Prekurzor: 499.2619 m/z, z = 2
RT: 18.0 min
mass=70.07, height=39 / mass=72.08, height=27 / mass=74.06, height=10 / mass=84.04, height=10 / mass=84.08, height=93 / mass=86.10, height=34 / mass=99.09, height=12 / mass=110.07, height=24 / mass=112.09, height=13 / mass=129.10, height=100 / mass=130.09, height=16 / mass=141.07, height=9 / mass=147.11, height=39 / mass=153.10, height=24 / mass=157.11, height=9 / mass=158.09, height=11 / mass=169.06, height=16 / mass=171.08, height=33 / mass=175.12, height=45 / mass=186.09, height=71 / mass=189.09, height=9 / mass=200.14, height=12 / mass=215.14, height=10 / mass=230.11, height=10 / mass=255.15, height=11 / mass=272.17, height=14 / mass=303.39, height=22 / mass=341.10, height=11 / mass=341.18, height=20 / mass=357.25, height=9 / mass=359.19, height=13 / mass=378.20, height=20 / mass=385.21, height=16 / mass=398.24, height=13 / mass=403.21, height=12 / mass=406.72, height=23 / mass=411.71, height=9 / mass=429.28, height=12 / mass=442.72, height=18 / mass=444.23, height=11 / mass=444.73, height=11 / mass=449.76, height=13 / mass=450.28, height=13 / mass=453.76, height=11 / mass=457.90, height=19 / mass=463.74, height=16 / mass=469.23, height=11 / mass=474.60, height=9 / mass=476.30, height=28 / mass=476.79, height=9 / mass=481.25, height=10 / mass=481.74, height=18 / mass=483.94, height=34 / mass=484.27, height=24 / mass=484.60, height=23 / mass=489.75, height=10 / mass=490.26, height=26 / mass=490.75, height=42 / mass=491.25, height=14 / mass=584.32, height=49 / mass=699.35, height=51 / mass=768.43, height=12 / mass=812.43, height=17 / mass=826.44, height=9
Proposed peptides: {"ANLDGSHRK": "confident"}
Chemical formula: C40H68N16O14
Precursor mass error: -0.8 ppm
Matched intensity: 46%
Bond coverage: 5 of 8
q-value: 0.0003
Residues whose order the peaks leave open: G5-R8
Matched peaks: 147.11 y_1, 584.32 y_5, 699.35 y_6, 812.43 y_7, 406.72 y_7²⁺, 463.74 y_8²⁺, 186.09 b_2, 129.10 y_1-H2O, 130.09 y_1-NH3, 169.06 b_2-NH3, 158.09 a_2, 490.26 prec-H2O²⁺, 490.75 prec-NH3²⁺, 84.08 Imm-K-NH3, 86.10 Imm-L/I, 110.07 Imm-H, 112.09 Imm-R-NH3

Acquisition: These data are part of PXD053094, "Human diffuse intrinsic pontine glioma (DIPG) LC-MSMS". Source organism: Homo sapiens. The proteins underwent trypsin digestion. The mass spectrometer used was Q Exactive HF, with HCD as the fragmentation method.